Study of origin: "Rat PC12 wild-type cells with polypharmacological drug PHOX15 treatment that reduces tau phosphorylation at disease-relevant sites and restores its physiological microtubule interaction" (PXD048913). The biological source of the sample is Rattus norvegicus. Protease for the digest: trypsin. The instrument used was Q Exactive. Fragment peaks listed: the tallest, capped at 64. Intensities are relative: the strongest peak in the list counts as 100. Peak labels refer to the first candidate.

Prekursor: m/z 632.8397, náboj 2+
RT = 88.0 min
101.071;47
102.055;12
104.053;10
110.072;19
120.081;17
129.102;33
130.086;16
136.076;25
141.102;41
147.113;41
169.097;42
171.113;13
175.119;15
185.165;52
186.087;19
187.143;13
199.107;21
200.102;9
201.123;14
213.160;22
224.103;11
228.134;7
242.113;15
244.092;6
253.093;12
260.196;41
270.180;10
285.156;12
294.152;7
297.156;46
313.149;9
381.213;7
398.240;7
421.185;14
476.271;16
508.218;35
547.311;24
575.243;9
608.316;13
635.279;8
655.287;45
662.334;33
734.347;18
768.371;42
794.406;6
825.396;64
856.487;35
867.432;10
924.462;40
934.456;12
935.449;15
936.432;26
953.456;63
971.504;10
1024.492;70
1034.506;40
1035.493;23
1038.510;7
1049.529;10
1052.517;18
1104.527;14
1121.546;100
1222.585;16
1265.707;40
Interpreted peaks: {"y1": 147.113, "y4": 421.185, "y5": 508.218, "y6": 655.287, "y7": 768.371, "y8": 867.432, "y9": 924.462, "y10": 1052.517, "b2": 213.160, "b4": 398.240, "y1-H2O": 129.102, "y1-NH3": 130.086, "y10-H2O": 1034.506, "y10-NH3": 1035.493, "b4-NH3": 381.213, "a2": 185.165, "internal-GVI": 270.180, "internal-VQG": 285.156, "immonium Q": 101.071, "immonium F": 120.081}
Candidate: LVQGVIFSC[+57.0215]GGK
Confidence: very high
Next best: nothing close
Precursor error: +0.2 ppm
Cleavages seen: 8 of 11
Precursor neutral mass: 1263.665 Da
Stretches of unproven order: L1-V2, C9-G11